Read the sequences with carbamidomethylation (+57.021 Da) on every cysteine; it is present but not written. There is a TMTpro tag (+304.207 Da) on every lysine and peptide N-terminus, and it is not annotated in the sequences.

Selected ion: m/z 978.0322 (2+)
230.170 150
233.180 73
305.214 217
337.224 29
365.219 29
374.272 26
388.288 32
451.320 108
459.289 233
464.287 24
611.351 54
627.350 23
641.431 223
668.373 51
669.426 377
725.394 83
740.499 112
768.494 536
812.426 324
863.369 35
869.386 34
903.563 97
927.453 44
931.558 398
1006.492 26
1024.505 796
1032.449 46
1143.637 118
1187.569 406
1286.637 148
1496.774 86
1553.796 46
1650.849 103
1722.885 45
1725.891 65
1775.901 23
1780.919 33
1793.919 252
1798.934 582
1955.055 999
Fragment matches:
parent: 1955.055
y7: 1024.505
b5: 768.494
y8: 1187.569
b6: 931.558
b4: 669.426
y5: 812.426
b2: 459.289
a4: 641.431
cleaved tag: 305.214
y9: 1286.637
b8: 1143.637
a5: 740.499
y1: 451.320
a6: 903.563
y11: 1496.774
y4: 725.394
y2: 611.351
y3: 668.373
y12: 1553.796
y6: 927.453
y7-H2O: 1006.492
a1: 374.272
Peptide: PGPIVYPDSGGCK
Chance of being right: 99%
Calculated mass: 1954.0479 Da; Mass error: +1.0 ppm; Intensity explained: 78%; Backbone bonds with an ion: 11 of 12; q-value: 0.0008; Organism: Python bivittatus; Stretches of unproven order: P3-I4

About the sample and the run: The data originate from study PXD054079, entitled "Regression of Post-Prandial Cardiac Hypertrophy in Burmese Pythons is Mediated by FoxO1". Sample organism: Python bivittatus. Recorded for this sample: material: heart ventricle tissue; mixed: pooled feeding timepoints (TMT multiplex). Peptides were produced with trypsin as the protease. Instrument for these spectra: Q Exactive HF-X. Fragments with a clear isotope pattern were recalculated as singly charged ions.